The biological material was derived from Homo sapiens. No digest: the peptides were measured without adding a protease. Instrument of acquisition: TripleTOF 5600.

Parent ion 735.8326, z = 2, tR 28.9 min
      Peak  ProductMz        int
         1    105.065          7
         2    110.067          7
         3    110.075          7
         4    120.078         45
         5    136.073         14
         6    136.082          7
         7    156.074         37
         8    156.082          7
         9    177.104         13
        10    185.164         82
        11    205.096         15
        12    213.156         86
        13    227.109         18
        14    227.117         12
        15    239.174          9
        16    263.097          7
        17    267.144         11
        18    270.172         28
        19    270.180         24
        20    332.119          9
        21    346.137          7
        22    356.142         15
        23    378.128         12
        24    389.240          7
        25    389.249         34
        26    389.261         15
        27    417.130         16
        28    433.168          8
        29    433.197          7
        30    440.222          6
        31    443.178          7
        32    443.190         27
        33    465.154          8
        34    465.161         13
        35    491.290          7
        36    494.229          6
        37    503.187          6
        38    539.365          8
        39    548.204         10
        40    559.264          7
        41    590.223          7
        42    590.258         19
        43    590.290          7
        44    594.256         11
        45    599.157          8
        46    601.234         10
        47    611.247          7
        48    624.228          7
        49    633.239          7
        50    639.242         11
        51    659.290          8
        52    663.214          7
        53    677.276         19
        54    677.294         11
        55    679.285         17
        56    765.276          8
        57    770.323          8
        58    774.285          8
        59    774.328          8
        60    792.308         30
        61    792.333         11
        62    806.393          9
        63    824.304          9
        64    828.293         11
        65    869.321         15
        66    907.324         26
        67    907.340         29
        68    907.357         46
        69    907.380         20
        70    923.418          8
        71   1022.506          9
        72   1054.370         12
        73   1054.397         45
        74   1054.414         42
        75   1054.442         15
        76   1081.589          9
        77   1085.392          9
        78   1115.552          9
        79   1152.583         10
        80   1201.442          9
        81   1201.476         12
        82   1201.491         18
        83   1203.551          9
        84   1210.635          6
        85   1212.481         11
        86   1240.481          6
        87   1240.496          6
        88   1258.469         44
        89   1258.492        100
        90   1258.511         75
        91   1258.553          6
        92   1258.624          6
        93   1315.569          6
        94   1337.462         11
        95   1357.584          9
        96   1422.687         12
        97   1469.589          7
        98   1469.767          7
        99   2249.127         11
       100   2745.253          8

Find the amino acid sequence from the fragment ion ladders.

Precursor m/z = 735.8326, charge = 2+, neutral mass = 1469.651 Da.

y fragments, read from the C-terminus, starting with one water and one proton (19.018):
y1 156.074: +137.056 = H
y2 227.117: +71.043 = A
y4 443.190: +216.073 = a gap (could be D + T, or E + S, in either order)
y5 590.258: +147.068 = F
y6 677.294: +87.036 = S
y7 792.308: +115.014 = D
y8 907.340: +115.032 = D
y9 1054.414: +147.074 = F
y10 1201.476: +147.062 = F
y11 1258.492: +57.016 = G
Step from the final y ion to the whole peptide (MH+): 212.17 = a gap (could be L/I + V, in either order)

b series, read from the N-terminus, starting from a proton (1.007):
b2 213.156: +212.149 = a gap (could be L/I + V, in either order)
b3 270.180: +57.024 = G
b ion 1315.569: +1045.389 = a gap, not read here
From the last b ion to the whole peptide (MH+, less water): 137.08 = H

Partial sequence: [212.149 Da]GFFDDSF[216.073 Da]AH.

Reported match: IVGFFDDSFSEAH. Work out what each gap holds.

IV accounts for the 212.149 gap (calc. 212.152).
SE accounts for the 216.073 gap (calc. 216.075).
The peptide's calculated mass is 1469.646 Da.

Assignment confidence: high
Interpreted peaks:
mz,ion
120.078,Imm-F
156.074,y1
185.164,a2
213.156,b2
227.117,y2
270.180,b3
378.128,internal-FDD
443.190,y4
465.161,internal-FDDS
590.258,y5
601.234,y10(2+)
659.290,y6-H2O
677.294,y6
679.285,y12(2+)
792.308,y7
907.340,y8
1054.414,y9
1201.476,y10
1240.496,y11-H2O
1258.492,y11
1315.569,b12
1357.584,y12